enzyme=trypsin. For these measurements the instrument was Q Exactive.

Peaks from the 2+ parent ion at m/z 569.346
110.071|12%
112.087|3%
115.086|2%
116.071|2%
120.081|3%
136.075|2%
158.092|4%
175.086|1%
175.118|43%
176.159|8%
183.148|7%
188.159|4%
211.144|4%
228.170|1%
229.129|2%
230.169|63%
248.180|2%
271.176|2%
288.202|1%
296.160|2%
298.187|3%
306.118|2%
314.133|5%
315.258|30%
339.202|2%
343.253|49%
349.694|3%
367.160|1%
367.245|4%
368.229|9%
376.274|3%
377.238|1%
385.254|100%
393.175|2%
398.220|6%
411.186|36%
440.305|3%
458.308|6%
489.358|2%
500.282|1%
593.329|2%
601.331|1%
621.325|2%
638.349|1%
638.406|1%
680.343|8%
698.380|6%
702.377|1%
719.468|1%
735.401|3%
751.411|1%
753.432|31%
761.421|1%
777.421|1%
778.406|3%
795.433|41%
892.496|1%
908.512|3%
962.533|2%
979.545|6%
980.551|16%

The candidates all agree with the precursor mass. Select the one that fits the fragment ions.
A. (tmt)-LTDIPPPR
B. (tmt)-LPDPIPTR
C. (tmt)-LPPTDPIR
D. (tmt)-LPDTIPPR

Pick C, (tmt)-LPPTDPIR. Series b and y, matched ions: 4 for A, 7 for B, 13 for C and 7 for D.

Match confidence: confident
Peak identities: 112.087 (imm(R-NH3)) | 158.092 (y1-NH3) | 175.118 (y1) | 183.148 (int PI-CO) | 211.144 (int PI) | 230.169 (tag ion) | 271.176 (y2-NH3) | 288.202 (y2) | 296.160 (int PPT) | 314.133 (int PTD) | 315.258 (a1) | 343.253 (b1) | 349.694 (y6²⁺) | 367.245 (y3-H2O) | 368.229 (y3-NH3) | 385.254 (y3) | 398.220 (y7²⁺) | 411.186 (int PPTD) | 440.305 (b2) | 500.282 (y4) | 601.331 (y5) | 621.325 (int PPTDPI) | 638.406 (b4) | 698.380 (y6) | 753.432 (b5) | 777.421 (y7-H2O) | 778.406 (y7-NH3) | 795.433 (y7)